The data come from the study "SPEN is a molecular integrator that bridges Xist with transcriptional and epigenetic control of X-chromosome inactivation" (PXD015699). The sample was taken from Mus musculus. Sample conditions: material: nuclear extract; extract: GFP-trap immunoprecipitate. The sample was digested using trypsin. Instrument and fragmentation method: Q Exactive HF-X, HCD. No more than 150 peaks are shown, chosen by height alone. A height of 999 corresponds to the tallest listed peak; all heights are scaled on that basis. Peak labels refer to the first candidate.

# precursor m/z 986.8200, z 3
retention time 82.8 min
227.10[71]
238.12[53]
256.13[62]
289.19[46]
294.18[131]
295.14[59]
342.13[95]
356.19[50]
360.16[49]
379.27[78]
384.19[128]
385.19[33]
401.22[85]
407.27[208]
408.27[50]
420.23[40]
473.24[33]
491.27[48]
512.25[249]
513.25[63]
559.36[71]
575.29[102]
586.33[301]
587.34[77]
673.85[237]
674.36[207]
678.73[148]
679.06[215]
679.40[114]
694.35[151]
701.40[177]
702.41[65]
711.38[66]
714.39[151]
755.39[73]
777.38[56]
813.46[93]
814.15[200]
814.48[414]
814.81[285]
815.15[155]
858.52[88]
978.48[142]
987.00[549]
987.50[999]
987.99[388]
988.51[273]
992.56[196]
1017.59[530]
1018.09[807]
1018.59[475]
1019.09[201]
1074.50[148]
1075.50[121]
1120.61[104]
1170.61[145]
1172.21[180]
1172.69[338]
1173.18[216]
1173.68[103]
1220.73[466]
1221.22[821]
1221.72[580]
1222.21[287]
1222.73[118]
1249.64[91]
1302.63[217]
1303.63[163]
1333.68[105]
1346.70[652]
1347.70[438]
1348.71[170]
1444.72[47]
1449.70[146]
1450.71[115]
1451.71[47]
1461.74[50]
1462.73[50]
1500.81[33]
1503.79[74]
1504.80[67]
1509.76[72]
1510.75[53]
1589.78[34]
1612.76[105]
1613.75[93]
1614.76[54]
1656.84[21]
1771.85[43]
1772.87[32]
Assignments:
559.36	y5
858.52	y8 +AID
1120.61	y10 +DF
1249.64	y11 +E
1346.70	y12 +P
673.85	y12++
1509.76	y13 +Y
755.39	y13++
1656.84	y14 +F
1771.85	y15 +D
575.29	b5
1302.63	b12
1449.70	b13 +F
1612.76	b14 +Y
342.13	internal PED
1303.63	b12 isotope
1347.70	y12 isotope
1348.71	y12 2nd isotope
1450.71	b13 isotope
1451.71	b13 2nd isotope
1613.75	b14 isotope
1614.76	b14 2nd isotope
Match: KLMSDPDSSIIDFYPEDFAIDLNGKK [90%]
Modified residues: none
Chemical formula: C133H204N30O44S
Calculated monoisotopic mass: 2957.4368 Da
Precursor mass error: +0.4 ppm
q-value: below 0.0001
From protein: 5'-3' exoribonuclease 2 (Xrn2, Q9DBR1)
Position in protein: 616-641
Taxon: Mus musculus
Neutral mass: 2957.438 Da
Order not shown by the fragments: K1-D5, P6-I11, D17-F18, A19-D21, L22-K26